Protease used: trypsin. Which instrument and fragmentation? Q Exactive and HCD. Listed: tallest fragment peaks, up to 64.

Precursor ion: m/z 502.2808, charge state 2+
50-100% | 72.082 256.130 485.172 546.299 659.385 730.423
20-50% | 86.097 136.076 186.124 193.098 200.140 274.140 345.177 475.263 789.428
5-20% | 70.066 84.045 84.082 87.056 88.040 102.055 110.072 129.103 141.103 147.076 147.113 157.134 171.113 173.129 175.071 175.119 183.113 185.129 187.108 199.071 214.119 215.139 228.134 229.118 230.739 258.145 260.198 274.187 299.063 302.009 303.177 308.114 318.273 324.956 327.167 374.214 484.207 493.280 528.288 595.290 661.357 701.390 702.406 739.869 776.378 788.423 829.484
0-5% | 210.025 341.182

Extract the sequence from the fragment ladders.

A precursor at m/z 502.2808 with charge 2+ means a neutral mass of 1002.547 Da.

From the C-terminus, the y series, with water plus one proton (19.018) as its origin:
y1 175.119: +156.101 = R
y2 303.177: +128.058 = Q
y3 374.214: +71.037 = A
y4 475.263: +101.049 = T
y5 546.299: +71.036 = A
y6 659.385: +113.086 = L/I
y7 730.423: +71.038 = A
y8 829.484: +99.061 = V
Going from the last y ion to the whole peptide (MH+): 174.07 = possibly S + S

b ladder, starting at 1.007 for a proton, read from the N-terminus:
b2 175.071: +174.064 = possibly S + S
b3 274.140: +99.069 = V
b4 345.177: +71.037 = A

These singly charged ions give only part of the sequence: (174.064 Da)VALATAQR. Each L may be isoleucine.

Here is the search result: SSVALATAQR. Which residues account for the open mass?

Gap 174.064 -> SS (174.064)
Peptide mass: 1002.546 Da (calculated).

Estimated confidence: high, 99%
Fragment annotation:
y5	546.299
immonium V	72.082
y7	730.423
y6	659.385
b3-H2O	256.130
immonium L/I	86.097
y4	475.263
b3	274.140
b4	345.177
y1	175.119
b2	175.071
y3	374.214
int VA	171.113
a2	147.076
int AL	185.129
int SV	187.108
immonium Q-NH3	84.045
b4-H2O	327.167
y8	829.484
prec-H2O²⁺	493.280
y5-H2O	528.288
y2	303.177
int SVA	258.145
int AL-CO	157.134